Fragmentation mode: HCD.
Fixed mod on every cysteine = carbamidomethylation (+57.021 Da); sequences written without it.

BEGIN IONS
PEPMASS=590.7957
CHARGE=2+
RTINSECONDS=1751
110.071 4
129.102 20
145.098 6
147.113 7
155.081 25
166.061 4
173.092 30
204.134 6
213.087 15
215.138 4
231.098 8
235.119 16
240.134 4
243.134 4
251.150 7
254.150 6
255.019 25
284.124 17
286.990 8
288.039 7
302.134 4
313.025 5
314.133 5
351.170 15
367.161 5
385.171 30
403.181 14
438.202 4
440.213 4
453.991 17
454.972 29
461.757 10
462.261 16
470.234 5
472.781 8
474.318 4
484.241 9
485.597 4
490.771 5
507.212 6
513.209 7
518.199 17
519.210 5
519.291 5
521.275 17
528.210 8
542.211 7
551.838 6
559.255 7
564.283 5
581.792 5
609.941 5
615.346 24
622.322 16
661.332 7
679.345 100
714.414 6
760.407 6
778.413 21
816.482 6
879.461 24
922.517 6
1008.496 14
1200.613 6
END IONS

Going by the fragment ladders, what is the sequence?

Charge 2+ and m/z 590.7957 put the neutral mass of the precursor at 1179.577 Da.

We read the y series from the C-terminus, starting from water plus a proton (19.018):
y1 147.113: +128.095 = K
y2 204.134: +57.021 = G
y3 351.170: +147.036 = M(+15.99)
y5 521.275: +170.105 = a gap consistent with A + V, or G + L/I
y6 622.322: +101.047 = T
y7 679.345: +57.023 = G
y8 778.413: +99.068 = V
y9 879.461: +101.048 = T
y10 1008.496: +129.035 = E
Last y ion to whole peptide (MH+): 172.09 = a gap consistent with A + T

Stepping through the b ions from the N-terminus, beginning from a proton (1.007):
b2 173.092: +172.085 = a gap consistent with A + T
b3 302.134: +129.042 = E
b4 403.181: +101.047 = T

Partial sequence: [172.085]ETVGT[170.105]M[Oxidation]GK.

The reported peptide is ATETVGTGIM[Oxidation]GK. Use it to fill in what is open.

- AT: calculated 172.085, observed 172.085
- GI: calculated 170.106, observed 170.105
Total: 1179.581 Da calculated, 1179.577 Da from the precursor.

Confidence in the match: 99%
Marked peaks: 147.113 -> y1, 204.134 -> y2, 351.170 -> y3, 521.275 -> y5, 622.322 -> y6, 679.345 -> y7, 778.413 -> y8, 879.461 -> y9, 1008.496 -> y10, 173.092 -> b2, 302.134 -> b3, 403.181 -> b4, 129.102 -> y1-H2O, 615.346 -> y7-CH4SO, 661.332 -> y7-H2O, 714.414 -> y8-CH4SO, 760.407 -> y8-H2O, 155.081 -> b2-H2O, 284.124 -> b3-H2O, 385.171 -> b4-H2O, 484.241 -> b5-H2O, 145.098 -> a2, 581.792 -> prec-H2O++, 213.087 -> int TE-H2O, 231.098 -> int TE